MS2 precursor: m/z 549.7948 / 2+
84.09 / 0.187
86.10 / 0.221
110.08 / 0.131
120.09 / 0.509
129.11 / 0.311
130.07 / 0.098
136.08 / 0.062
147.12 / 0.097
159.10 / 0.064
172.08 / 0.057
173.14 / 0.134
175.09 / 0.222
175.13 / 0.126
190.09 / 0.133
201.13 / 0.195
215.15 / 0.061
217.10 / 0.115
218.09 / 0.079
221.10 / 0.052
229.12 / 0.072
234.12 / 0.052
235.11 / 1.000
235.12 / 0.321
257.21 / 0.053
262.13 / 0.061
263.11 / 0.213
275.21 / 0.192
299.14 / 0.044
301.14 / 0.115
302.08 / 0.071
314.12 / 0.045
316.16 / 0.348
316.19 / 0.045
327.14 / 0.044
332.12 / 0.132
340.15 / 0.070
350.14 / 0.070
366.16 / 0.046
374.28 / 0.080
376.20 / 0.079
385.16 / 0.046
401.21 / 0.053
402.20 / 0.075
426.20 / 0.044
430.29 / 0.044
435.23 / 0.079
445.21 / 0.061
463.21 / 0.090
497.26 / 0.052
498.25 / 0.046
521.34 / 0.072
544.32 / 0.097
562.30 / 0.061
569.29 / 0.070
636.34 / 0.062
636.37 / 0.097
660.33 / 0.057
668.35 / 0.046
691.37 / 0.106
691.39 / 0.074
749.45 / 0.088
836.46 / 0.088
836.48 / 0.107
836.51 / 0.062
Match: DFSLDFVKK (firm)
PTMs: none
Molecular formula: C52H79N11O15
Calculated mass: 1097.5757 Da
Error: -0.6 ppm
Matched intensity: 35%
Backbone bonds with an ion: 7 of 8
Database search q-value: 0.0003
Protein: Elongation factor Ts (tsf, P55975)
Location: 204-212
Residues the ladder does not order: D1-F2
Peaks accounted for: y1 (147.12); y2 (275.21); y3 (374.28); y4 (521.34); y5 (636.37); y6 (749.45); y7 (836.48); b2 (263.11); b3 (350.14); b4 (463.21); b3-H2O (332.12); b4-H2O (445.21); a2 (235.11); a4 (435.23); int SLD (316.16)

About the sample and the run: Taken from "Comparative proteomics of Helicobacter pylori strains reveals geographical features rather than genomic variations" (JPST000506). Conditions of this sample: organism: Helicobacter pylori. Proteins were proteolysed with trypsin.